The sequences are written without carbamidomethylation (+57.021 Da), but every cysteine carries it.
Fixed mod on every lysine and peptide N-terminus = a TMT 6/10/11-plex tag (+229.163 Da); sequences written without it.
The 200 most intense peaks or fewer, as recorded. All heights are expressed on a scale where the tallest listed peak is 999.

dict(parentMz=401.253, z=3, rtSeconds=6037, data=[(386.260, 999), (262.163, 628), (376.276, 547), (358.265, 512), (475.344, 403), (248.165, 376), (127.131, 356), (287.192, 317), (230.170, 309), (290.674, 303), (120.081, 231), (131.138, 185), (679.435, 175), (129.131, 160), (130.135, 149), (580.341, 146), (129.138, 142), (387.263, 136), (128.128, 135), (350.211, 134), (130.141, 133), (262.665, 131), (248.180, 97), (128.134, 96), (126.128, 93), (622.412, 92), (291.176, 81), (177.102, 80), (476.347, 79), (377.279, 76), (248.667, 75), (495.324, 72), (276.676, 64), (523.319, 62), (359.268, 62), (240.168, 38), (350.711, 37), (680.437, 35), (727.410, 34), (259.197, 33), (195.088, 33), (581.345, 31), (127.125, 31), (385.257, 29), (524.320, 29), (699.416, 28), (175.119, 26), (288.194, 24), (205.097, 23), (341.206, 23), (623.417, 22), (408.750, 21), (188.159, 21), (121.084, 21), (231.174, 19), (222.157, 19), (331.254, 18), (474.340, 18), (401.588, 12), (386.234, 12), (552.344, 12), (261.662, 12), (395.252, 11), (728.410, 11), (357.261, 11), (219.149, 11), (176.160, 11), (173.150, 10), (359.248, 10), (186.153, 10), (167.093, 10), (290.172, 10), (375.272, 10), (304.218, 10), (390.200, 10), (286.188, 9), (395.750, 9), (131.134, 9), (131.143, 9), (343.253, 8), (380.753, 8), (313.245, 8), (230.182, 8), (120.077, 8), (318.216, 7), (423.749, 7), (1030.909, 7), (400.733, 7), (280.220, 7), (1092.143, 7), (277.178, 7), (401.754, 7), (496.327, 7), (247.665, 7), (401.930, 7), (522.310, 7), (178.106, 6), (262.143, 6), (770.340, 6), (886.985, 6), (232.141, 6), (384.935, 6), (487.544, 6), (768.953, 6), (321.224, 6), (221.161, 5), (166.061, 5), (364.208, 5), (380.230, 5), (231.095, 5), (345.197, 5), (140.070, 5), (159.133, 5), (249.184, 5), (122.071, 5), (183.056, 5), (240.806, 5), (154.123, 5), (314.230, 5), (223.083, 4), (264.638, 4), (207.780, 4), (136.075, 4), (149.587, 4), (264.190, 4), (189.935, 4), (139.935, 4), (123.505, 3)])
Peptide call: GVHGFVK
P(correct): 99%
Modified residues: only the fixed ones
Matched intensity: 84%
Bonds covered: 6 of 6
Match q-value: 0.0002
Source protein: Carboxypeptidase D (CPD, O75976)
Location: 1214-1220
Organism: Homo sapiens
Neutral mass: 1200.737 Da
Residues whose order the peaks leave open: none
Explained peaks:
b2	386.260
b3++	262.163
y1	376.276
a2	358.265
y2	475.344
reporter ion	127.131
b1	287.192
intact tag	230.170
b4++	290.674
imm(F)	120.081
reporter ion	131.138
y4	679.435
reporter ion	129.131
reporter ion	130.135
b4	580.341
reporter ion	129.138
b2 M+1	387.263
reporter ion	128.128
reporter ion	130.141
b3++ M+1	262.665
reporter ion	128.134
reporter ion	126.128
y3	622.412
b4++ M+1	291.176
internal-GF-CO	177.102
y2 M+1	476.347
y1 M+1	377.279
a3	495.324
b3	523.319
a2 M+1	359.268
y4 M+1	680.437
b5	727.410
a1	259.197
internal-HG	195.088
b4 M+1	581.345
reporter ion	127.125
b3 M+1	524.320
a5	699.416
b1 M+1	288.194
internal-GF	205.097
y3 M+1	623.417
y5++	408.750
imm(F) M+1	121.084
intact tag M+1	231.174
a4	552.344
precursor-H2O+++	395.252
b5 M+1	728.410
y1-NH3	359.248
internal-HG-CO	167.093
reporter ion	131.134
reporter ion	131.143
a3 M+1	496.327
internal-GF-CO M+1	178.106
b5++	364.208

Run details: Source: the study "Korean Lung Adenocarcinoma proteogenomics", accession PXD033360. Sample source (organism): Homo sapiens. Conditions of this sample: material: lung tissue; clinical group: never-smoker lung adenocarcinoma without EGFR or ALK alteration; extract: tryptic peptides, high-pH reversed-phase fraction, global proteome; fraction: 19. Enzymatic digestion was performed using trypsin. MS instrument: Q Exactive | fragmentation: HCD.